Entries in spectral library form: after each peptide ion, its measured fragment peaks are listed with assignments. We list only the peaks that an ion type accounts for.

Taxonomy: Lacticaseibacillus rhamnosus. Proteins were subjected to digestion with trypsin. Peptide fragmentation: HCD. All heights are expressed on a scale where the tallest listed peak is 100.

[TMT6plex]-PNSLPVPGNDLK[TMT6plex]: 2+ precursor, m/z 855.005
230.170 (55) cleaved tag
376.276 (27) y1
441.267 (10) b2
489.360 (56) y2
500.304 (9) a3
528.298 (42) b3
604.389 (11) y3
613.388 (34) a4
623.371 (8) b4-H2O
641.382 (77) b4
738.438 (6) b5
809.512 (11) a6
837.502 (51) b6
846.006 (12) precursor-H2O^2+
846.494 (45) precursor-NH3^2+
872.505 (100) y6
1068.624 (73) y8
1181.714 (6) y9
1220.640 (19) b10
Assignment confidence: 0.99

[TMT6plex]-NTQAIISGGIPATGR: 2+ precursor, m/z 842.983
175.119 (21) y1
230.170 (71) cleaved tag
344.213 (45) b1
445.260 (18) b2
484.251 (45) y5-NH3
501.278 (68) y5
573.318 (37) b3
644.354 (66) b4
728.401 (22) y8
757.438 (58) b5
815.440 (74) y9
833.972 (54) precursor-H2O^2+
834.466 (100) precursor-NH3^2+
870.524 (49) b6
928.519 (71) y10
957.553 (23) b7
1041.598 (29) y11
1071.600 (51) b9
1112.643 (48) y12
1156.684 (18) a10
1184.686 (40) b10
1240.693 (28) y13
1341.746 (38) y14
Assignment confidence: 0.99

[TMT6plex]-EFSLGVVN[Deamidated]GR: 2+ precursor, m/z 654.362
112.087 (3) imm(R-NH3)
158.092 (5) y1-NH3
175.119 (9) y1
215.114 (4) y2-NH3
230.170 (11) cleaved tag
232.140 (100) y2
329.157 (3) y3-H2O
330.141 (7) y3-NH3
331.218 (5) a1
347.167 (23) y3
359.213 (12) b1
429.208 (3) y4-NH3
446.235 (2) y4
478.285 (2) a2
506.281 (5) b2
593.313 (10) b3
602.325 (3) y6
645.356 (2) precursor-H2O^2+
678.402 (2) a4
688.389 (1) b4-H2O
706.397 (6) b4
763.418 (19) b5
802.442 (3) y8
834.494 (5) a6
862.487 (18) b6
949.512 (5) y9
961.556 (10) b7
1076.583 (21) b8
Assignment confidence: 0.99

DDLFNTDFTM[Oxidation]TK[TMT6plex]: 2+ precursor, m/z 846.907
120.081 (55) imm(F)
230.170 (85) cleaved tag
231.062 (41) b2
344.145 (95) b3
376.276 (100) y1
477.323 (78) y2
491.221 (27) b4
560.359 (50) y3-CH4SO
624.369 (28) y3
661.410 (50) y4-CH4SO
725.408 (64) y4
808.482 (52) y5-CH4SO
872.482 (40) y5
987.515 (35) y6
1024.552 (50) y7-CH4SO
Assignment confidence: 0.99

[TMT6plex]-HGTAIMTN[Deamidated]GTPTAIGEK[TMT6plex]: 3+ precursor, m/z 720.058
171.113 (8) int. IG
181.097 (14) int. TP-H2O
199.109 (10) int. TP
230.170 (15) cleaved tag
252.134 (16) int. PTA-H2O
270.145 (17) int. PTA
274.104 (6) int. TN[Deamidated]G
298.671 (8) b4^2+
355.213 (9) b5^2+
367.230 (7) b1
375.151 (8) int. TN[Deamidated]GT
376.275 (24) y1
462.253 (13) b7-H2O^2+
472.784 (14) y7^2+
505.320 (12) y2
525.296 (5) b3
562.340 (100) y3
596.336 (38) b4
598.802 (6) b10-H2O^2+
675.421 (38) y4
709.419 (44) b5
746.462 (27) y5
840.459 (28) b6
847.507 (9) y6
941.508 (10) b7
944.561 (38) y7
1056.537 (8) b8
1113.551 (8) b9
1186.601 (5) a10
1196.597 (8) b10-H2O
1214.604 (14) b10
Assignment confidence: 0.99

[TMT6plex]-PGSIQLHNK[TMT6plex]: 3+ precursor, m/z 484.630
110.071 (90) imm(H)
230.170 (43) cleaved tag
251.149 (4) int. LH
252.109 (4) int. HN
305.679 (4) y3-NH3^2+
314.192 (44) y3^2+
370.733 (4) y4^2+
376.275 (31) y1
453.265 (6) b3-H2O
471.276 (38) b3
473.291 (7) y2-NH3
478.954 (14) precursor-NH3^3+
481.784 (9) b7^2+
490.319 (100) y2
556.365 (9) a4
566.349 (3) b4-H2O
584.361 (36) b4
627.378 (42) y3
684.421 (7) a5
712.419 (67) b5
740.464 (12) y4
797.504 (5) a6
825.503 (32) b6
Assignment confidence: 0.99